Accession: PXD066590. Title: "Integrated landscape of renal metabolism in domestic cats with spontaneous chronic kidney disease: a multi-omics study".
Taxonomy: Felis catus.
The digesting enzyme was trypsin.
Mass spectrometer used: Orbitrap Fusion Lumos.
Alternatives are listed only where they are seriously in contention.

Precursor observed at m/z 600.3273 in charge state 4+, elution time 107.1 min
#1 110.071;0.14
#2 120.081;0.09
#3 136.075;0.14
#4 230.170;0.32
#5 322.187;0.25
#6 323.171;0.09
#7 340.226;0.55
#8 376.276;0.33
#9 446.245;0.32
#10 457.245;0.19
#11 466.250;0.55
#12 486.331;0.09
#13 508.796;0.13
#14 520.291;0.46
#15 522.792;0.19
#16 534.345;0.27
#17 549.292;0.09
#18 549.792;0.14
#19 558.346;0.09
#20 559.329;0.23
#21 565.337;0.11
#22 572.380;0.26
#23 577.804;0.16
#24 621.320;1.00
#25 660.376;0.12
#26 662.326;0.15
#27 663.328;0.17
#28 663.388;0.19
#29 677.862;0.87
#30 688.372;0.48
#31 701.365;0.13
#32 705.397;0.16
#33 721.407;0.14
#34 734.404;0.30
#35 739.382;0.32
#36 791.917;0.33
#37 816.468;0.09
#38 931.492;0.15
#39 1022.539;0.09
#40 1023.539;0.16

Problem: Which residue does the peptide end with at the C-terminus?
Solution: Residue: lysine (K).

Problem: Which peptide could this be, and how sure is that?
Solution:
1. TDLEK[+229.1629]DIISDTSGDFRK[+229.1629] (99%)

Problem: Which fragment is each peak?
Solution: 120.081 -> Imm-F; 230.170 -> intact tag; 340.226 -> y3 2+; 376.276 -> y1; 457.245 -> b6-H2O 2+; 466.250 -> b6 2+; 520.291 -> y7 2+; 522.792 -> b7 2+; 577.804 -> y8 2+; 621.320 -> y9 2+; 677.862 -> y10 2+; 734.404 -> y11 2+; 791.917 -> y12 2+; 816.468 -> b5; 931.492 -> b6; 1022.539 -> y7-NH3

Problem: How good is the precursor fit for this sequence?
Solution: Calculated m/z: 600.3271; error: +0.3 ppm.

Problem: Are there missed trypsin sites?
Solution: It contains 2, located after K5 and R16.

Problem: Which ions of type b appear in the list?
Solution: b5, b6 and b7.